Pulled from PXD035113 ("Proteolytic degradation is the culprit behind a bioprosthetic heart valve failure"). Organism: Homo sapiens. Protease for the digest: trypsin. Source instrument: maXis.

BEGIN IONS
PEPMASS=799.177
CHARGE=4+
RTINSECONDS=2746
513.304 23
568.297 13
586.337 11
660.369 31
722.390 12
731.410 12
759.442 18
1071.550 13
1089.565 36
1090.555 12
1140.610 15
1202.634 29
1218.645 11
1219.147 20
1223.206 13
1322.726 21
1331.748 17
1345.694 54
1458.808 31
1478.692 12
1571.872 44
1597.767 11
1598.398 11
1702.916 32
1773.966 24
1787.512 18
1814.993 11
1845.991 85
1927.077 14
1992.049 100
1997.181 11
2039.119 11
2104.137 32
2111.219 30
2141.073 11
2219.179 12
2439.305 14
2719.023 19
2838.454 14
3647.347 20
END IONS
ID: KVDAVFVGTGDLFAAMLLAWTHKHPNNLK
Confidence: fairly high, 90%
Elemental formula: C148H229N39O38S | Theoretical neutral mass: 3192.6906 Da | Bond coverage: 11 of 28 | Observed mass: 3192.679 Da | Order not shown by the fragments: K1-V5, G8-D11, F13-A14, A19-K23, H24-K29
Annotated peaks:
513.30 b5
660.37 b6
722.39 y6
759.44 b7
1071.55 b11-H2O
1089.57 b11
1202.63 b12
1345.69 y11
1458.81 y12
1571.87 y13
1702.92 y14
1773.97 y15
1992.05 y17